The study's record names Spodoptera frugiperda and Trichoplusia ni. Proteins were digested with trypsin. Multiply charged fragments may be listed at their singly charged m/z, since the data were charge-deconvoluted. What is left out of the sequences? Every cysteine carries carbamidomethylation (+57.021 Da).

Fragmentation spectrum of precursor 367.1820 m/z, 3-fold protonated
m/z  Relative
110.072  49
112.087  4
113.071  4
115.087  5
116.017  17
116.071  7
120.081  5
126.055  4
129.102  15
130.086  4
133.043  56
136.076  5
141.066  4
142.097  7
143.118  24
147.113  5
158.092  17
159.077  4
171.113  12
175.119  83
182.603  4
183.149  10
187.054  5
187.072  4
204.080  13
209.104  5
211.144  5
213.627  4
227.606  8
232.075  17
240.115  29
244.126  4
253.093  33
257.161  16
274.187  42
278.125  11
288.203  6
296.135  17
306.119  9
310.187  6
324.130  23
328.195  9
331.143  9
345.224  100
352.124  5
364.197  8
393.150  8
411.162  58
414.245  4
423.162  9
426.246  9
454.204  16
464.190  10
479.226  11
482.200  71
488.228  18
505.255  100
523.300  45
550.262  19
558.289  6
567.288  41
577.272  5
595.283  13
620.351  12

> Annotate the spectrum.
505.26 is y4, 345.22 is y3, 175.12 is y1, 482.20 is b5, 411.16 is b4, 133.04 is immonium C(cam), 110.07 is immonium H, 274.19 is y2, 567.29 is a6, 253.09 is int(HD), 143.12 is int(AV-CO), 324.13 is int(AHD), 488.23 is y4-NH3, 158.09 is y1-NH3, 232.08 is int(CA), 296.14 is b3, 257.16 is y2-NH3, 454.20 is b9-H2O++, 204.08 is int(CA-CO), 595.28 is b6, 171.11 is int(AV), 278.13 is b3-H2O, 464.19 is b5-H2O, 328.20 is y3-NH3, 331.14 is int(CAV), 393.15 is b4-H2O, 577.27 is b6-H2O, 209.10 is int(AH), 141.07 is b2-H2O, 112.09 is immonium R-NH3, 187.07 is int(DA), 159.08 is b2

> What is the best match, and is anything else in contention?
1) SAHDALCAVR 99%

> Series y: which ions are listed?
y1, y2, y3 and y4.

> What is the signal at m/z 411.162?
The peak at m/z 411.162 belongs to b4, i.e. the first 4 residues (SAHD), charge 1+.

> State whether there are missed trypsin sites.
Zero.

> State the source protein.
T-complex protein 1 subunit alpha (LOC118269738, A0A2H1X176, Spodoptera frugiperda), residues 394 to 403.